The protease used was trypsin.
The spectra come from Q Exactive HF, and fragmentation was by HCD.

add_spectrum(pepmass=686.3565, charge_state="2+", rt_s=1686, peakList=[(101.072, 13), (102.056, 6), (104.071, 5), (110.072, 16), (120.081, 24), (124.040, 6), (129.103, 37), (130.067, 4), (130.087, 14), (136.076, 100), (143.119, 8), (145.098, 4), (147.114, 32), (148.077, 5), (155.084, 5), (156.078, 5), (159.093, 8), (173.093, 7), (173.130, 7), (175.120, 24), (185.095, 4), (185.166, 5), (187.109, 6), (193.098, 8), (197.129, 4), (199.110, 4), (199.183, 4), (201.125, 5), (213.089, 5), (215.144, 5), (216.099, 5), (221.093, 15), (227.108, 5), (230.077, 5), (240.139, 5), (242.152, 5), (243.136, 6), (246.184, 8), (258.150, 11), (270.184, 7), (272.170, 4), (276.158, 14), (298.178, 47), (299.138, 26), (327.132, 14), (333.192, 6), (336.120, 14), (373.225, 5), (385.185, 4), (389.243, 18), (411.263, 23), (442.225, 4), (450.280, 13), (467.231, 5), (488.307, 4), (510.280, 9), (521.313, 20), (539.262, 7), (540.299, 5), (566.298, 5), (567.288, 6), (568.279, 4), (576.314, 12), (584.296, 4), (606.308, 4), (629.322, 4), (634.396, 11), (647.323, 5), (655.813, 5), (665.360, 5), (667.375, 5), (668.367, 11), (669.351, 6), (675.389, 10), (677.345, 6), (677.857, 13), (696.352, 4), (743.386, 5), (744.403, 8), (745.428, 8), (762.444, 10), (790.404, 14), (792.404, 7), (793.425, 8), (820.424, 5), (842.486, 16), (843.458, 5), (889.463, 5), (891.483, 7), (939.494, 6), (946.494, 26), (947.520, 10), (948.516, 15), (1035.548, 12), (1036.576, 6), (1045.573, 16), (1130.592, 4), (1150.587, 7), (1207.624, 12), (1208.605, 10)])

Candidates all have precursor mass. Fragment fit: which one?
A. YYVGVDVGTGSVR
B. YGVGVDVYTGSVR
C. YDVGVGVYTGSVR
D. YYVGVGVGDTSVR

Answer: A
Per candidate, the matched b and y ions number 9 for A, 4 for B, 2 for C and 7 for D.

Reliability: 99%
Labelled peaks: immonium Y 136.076, y1 175.120, internal GTG 216.099, a2 299.138, b2 327.132, y6 576.314, y7 675.389, prec-H2O 2+ 677.345, y8 790.404, y9 889.463, y10 946.494, y11 1045.573, y12 1208.605
Looks chimeric with: YGDSGEQIAGFVK (2+), giving y1 147.114, b2 221.093, b3 336.120, y6 634.396, y9 948.516, y10 1035.548